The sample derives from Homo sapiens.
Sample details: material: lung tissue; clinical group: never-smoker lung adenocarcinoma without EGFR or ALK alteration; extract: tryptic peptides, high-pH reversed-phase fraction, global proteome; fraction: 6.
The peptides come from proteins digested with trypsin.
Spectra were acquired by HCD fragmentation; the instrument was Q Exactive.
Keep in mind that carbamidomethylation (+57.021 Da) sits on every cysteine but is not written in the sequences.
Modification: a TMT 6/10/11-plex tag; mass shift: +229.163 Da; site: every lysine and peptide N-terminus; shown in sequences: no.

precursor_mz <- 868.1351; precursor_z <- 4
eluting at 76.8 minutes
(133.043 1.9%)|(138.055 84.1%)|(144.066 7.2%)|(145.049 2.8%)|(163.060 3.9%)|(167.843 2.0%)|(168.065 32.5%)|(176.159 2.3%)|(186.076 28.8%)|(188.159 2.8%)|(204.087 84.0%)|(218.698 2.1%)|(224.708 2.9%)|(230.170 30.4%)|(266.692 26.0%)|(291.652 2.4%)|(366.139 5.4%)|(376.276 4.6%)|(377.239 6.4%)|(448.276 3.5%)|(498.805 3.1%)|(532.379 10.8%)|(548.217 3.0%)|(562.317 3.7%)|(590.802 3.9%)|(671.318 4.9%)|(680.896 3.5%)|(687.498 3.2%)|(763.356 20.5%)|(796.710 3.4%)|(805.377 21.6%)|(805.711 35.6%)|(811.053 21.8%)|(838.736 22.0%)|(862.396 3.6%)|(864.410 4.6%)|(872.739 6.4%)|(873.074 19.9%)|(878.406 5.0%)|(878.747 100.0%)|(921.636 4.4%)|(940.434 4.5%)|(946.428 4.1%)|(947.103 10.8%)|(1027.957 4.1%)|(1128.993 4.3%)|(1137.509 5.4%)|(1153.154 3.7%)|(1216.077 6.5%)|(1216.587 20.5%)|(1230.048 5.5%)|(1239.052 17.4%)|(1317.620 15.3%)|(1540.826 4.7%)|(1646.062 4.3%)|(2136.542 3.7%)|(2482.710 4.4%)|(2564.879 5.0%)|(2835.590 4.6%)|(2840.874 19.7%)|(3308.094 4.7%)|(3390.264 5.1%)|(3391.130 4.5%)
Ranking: {"FANNTEGQCGTCTNDRK carrying about 1038 Da of N-glycan of unsettled composition": "strong, 90%"}
Neutral mass: 3468.511 Da
Peak labels:
376.28: y1
532.38: y2
266.69: y2 2+
590.80: y8 2+
763.36: y11 2+
878.41: y13 2+
1027.96: y16 2+
377.24: b1
448.28: b2
562.32: b3
138.06: ox HexNAc fragment
144.07: ox HexNAc fragment
168.07: ox HexNAc-2H2O
186.08: ox HexNAc-H2O
204.09: ox HexNAc
366.14: ox HexHexNAc
811.05: Y0 3+
878.75: Y1 3+
1216.08: Y0 2+
1317.62: Y1 2+
133.04: immonium C(cam)
230.17: whole tag